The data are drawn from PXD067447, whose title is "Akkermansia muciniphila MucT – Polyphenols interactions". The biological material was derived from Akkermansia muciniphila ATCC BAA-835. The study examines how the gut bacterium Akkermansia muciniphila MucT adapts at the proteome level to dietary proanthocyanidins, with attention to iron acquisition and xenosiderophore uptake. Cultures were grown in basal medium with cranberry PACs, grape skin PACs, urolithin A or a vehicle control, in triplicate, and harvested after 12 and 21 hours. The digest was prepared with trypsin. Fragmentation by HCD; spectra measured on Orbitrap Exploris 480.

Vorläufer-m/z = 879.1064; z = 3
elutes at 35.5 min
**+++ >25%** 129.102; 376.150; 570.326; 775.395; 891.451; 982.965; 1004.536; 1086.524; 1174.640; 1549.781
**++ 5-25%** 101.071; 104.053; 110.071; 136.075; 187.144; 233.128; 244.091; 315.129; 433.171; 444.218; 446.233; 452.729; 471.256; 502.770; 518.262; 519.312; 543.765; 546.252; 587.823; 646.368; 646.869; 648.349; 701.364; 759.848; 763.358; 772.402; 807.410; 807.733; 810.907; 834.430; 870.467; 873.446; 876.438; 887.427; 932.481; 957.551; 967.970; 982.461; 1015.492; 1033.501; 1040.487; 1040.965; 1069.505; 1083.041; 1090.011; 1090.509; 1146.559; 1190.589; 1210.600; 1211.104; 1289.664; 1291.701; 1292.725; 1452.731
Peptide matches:
1. KQDVVMADQAPYDGLLGWECIRK | 99%
Theoretical neutral mass: 2634.2934 Da; Precursor mass error: +1.5 ppm; Intensity explained: 70%; Cleavages seen: 16 of 22; Residues whose order the peaks leave open: K1-V4, C20-K23
Explained peaks:
m/z 519.312: y4
m/z 648.349: y5
m/z 834.430: y6
m/z 891.451: y7
m/z 446.233: y7(2+)
m/z 1004.536: y8
m/z 502.770: y8(2+)
m/z 1174.640: y10
m/z 587.823: y10(2+)
m/z 1289.664: y11
m/z 1452.731: y12
m/z 1549.781: y13
m/z 775.395: y13(2+)
m/z 810.907: y14(2+)
m/z 967.970: y17(2+)
m/z 1033.501: y18(2+)
m/z 471.256: b4
m/z 570.326: b5
m/z 701.364: b6
m/z 772.402: b7
m/z 887.427: b8
m/z 444.218: b8(2+)
m/z 1015.492: b9
m/z 1086.524: b10
m/z 543.765: b10(2+)
m/z 759.848: b14(2+)
m/z 129.102: y1-H2O
m/z 1069.505: b10-NH3
m/z 244.091: int QD
m/z 315.129: int ADQ
m/z 376.150: int PYD
m/z 433.171: int PYDG
m/z 546.252: int PYDGL
m/z 101.071: immonium Q
m/z 104.053: immonium M
m/z 136.075: immonium Y